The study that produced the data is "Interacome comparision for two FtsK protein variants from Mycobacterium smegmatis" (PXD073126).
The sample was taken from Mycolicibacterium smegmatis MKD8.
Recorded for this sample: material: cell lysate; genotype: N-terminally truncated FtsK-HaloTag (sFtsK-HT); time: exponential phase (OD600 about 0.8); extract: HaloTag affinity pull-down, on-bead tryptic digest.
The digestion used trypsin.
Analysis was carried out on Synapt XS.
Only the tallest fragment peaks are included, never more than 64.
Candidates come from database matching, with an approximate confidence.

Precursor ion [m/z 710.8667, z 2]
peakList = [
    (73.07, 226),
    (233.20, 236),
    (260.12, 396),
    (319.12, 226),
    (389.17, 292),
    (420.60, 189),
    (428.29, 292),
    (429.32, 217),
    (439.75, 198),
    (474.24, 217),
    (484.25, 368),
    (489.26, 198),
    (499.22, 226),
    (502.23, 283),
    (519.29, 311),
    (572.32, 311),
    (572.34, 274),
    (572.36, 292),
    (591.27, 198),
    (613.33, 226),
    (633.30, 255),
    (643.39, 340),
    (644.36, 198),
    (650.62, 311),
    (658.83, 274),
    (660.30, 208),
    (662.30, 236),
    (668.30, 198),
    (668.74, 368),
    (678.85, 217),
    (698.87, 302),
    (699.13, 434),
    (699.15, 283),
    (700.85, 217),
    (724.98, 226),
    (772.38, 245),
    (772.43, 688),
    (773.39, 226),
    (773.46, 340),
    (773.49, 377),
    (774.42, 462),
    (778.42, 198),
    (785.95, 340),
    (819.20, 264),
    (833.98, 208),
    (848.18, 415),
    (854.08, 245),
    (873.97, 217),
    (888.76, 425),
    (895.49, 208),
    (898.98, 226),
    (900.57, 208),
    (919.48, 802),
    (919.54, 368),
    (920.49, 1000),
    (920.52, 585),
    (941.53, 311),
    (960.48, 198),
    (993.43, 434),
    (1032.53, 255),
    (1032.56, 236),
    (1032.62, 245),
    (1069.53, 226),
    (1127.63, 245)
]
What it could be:
#1 GMAELFEAGSPLAK: 0.90
Monoisotopic mass: 1419.7068 Da
Precursor error: +8.5 ppm
Intensity explained: 15%
Protein match: Cell division protein SepF (sepF, A0R008)
Protein's organism: Mycolicibacterium smegmatis
Observed mass: 1419.719 Da
Residues whose order the peaks leave open: G1-E4, E7-A8, G9-S10, P11-K14
Peaks accounted for: y4 428.29; b5 502.23; y6 572.34; y8 772.43; y9 919.48; b10 993.43; y10 1032.56